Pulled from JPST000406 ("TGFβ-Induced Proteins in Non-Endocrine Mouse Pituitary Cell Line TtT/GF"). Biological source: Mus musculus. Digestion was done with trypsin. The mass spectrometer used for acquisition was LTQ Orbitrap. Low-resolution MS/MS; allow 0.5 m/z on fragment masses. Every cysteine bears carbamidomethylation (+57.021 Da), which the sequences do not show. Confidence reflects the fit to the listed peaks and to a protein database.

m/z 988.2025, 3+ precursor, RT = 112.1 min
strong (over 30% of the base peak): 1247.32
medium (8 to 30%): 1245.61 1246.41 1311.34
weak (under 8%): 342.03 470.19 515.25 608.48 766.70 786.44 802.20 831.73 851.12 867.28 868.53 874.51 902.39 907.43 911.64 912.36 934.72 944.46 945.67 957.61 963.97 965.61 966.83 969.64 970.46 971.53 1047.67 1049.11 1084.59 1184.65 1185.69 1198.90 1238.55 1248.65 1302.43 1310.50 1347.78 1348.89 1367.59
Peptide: DLLQPEVAVALLEAQAGTGHIIDPATSAR(+6)
How sure: 0.90
Runners-up: n/a
PTMs: a heavy SILAC label on R29; Calculated monoisotopic mass: 2961.5867 Da; Error: -0.3 ppm; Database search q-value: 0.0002; Protein's organism: Mus musculus; Observed mass: 2961.586 Da
What each peak is: 1247.32 [y25++] | 1311.34 [y26++] | 1245.61 [b12-NH3] | 1084.59 [y22++] | 907.43 [y18++] | 1367.59 [y27++] | 912.36 [y27+++] | 874.51 [y26+++] | 1049.11 [y21++] | 963.97 [y19++] | 470.19 [b4] | 608.48 [y6]